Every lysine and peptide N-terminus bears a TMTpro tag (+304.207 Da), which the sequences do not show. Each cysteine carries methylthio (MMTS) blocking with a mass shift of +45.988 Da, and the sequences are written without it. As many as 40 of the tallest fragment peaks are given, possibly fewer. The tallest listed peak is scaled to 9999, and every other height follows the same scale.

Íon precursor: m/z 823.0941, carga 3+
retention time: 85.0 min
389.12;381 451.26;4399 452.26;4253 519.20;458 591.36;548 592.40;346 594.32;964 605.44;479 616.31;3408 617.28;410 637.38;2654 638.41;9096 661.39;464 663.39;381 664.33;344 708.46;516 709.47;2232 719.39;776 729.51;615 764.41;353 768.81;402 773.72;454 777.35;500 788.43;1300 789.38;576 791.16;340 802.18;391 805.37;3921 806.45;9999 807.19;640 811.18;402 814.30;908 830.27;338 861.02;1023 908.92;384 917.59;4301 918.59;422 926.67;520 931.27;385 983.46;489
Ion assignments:
m/z 519.20: y5
m/z 616.31: y6 +P
m/z 729.51: y7 +L
m/z 983.46: b6
m/z 661.39: b10++
m/z 926.67: b15++
m/z 861.02: b14-H2O++
m/z 917.59: b15-H2O++
m/z 617.28: y6 M+1
Putative peptide: SMCTPLPVAAQSTTLPSLSGR [90%]
Mods: only the fixed ones
Chemical formula: C98[13C]7H180N26[15N]2O33S3
Mass error: -0.0 ppm
Cleavages seen: 5 of 20
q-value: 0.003
Measured neutral mass: 2466.260 Da
Order taken from the database: S1-L6, P7-A10, Q11-T14, S17-R21

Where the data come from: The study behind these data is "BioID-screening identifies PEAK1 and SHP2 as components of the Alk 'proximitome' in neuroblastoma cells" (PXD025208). Organism: Homo sapiens. Recorded for this sample: strain: neuroblastoma cell line expressing inducible ALK-BirA*; material: cells; extract: streptavidin pull-down of biotinylated proteins. Protease used: trypsin. Spectra were recorded on Orbitrap Fusion Lumos using CID fragmentation. Fragment tolerance: 0.5 m/z.